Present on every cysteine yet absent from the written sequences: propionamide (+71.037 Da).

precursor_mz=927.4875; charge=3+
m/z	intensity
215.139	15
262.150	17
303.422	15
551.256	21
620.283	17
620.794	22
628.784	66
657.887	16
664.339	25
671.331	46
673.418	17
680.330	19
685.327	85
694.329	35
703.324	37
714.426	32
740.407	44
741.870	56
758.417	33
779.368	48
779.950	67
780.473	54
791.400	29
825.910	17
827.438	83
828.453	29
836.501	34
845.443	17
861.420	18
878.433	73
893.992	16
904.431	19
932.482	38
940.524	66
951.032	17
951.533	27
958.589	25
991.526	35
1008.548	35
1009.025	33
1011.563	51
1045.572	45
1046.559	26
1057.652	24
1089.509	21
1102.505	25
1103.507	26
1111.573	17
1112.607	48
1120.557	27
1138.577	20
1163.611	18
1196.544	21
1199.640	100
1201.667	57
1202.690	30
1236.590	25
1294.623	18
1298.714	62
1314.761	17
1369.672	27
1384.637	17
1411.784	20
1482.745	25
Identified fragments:
* 1199.64 = y11
* 685.33 = b11²⁺
* 827.44 = y7
* 628.78 = b10²⁺
* 940.52 = y8
* 1298.71 = y12
* 741.87 = b12²⁺
* 1011.56 = y9
* 1112.61 = y10
* 740.41 = y6
* 703.32 = b5
* 791.40 = b13²⁺
* 1103.51 = b8+i
* 1482.75 = b12
* 1102.51 = b8
* 1411.78 = y13
* 825.91 = b14-H2O²⁺
* 215.14 = a2
Best candidate: ELHWHPQCPGLLVSTALSGFTIFR, fairly high
Modified residues: only the fixed ones; Mass error: +5.0 ppm; Intensity explained: 39%; Bonds covered: 11 of 23; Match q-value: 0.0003; Source protein: Glutamate-rich WD repeat-containing protein 1 (GRWD1, Q9BQ67); Position in protein: 419-442; Taxon: Homo sapiens; Neutral mass: 2779.441 Da

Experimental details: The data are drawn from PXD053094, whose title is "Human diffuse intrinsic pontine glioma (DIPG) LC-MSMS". The sample analysed here came from Homo sapiens. The study examines how H3.3K27M oncohistones drive CREB5/ID1 expression to sustain stem-like states in diffuse intrinsic pontine glioma cells, and how CREB5 cooperates with BRG1. Flag-tag immunoprecipitation coupled with mass spectrometry was used to identify interaction partners of a Flag-tagged bait, compared with an empty-vector control. Recorded for this sample: material: anti-Flag immunoprecipitate from whole-cell lysate; extract: Flag affinity pull-down, SDS-PAGE gel bands. Proteolysis: trypsin. Instrument: Q Exactive HF (fragmentation by HCD).